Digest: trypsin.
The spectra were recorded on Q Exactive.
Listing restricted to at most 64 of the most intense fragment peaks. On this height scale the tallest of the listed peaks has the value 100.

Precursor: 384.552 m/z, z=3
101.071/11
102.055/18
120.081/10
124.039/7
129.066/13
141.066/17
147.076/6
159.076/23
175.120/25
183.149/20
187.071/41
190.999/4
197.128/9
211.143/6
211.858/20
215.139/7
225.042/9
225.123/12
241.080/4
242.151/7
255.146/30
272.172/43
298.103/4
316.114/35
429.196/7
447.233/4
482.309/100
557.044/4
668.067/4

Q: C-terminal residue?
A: Residue: arginine (R).

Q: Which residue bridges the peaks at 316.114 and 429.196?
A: Difference 113.082, in line with leucine or isoleucine (L/I) (residue mass 113.084).

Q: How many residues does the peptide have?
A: Residue count: 10.

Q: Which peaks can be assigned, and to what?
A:
- 175.120: y1
- 272.172: y2
- 482.309: y4
- 187.071: b2
- 316.114: b3
- 429.196: b4
- 255.146: y2-NH3
- 298.103: b3-H2O
- 159.076: a2
- 183.149: internal-LP-CO
- 211.143: internal-LP
- 242.151: internal-LQ
- 101.071: imm Q
- 102.055: imm E

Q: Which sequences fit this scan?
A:
1. GEELQLPLPR (99%)

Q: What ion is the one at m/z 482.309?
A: m/z 482.309 is identified as y4, representing the last 4 residues (PLPR), charge 1+.

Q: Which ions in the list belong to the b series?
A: b2, b3 and b4.

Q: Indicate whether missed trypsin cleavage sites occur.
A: Zero missed sites.

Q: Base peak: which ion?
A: m/z 482.309 corresponds to y4, i.e. the last 4 residues (PLPR), charge 1+.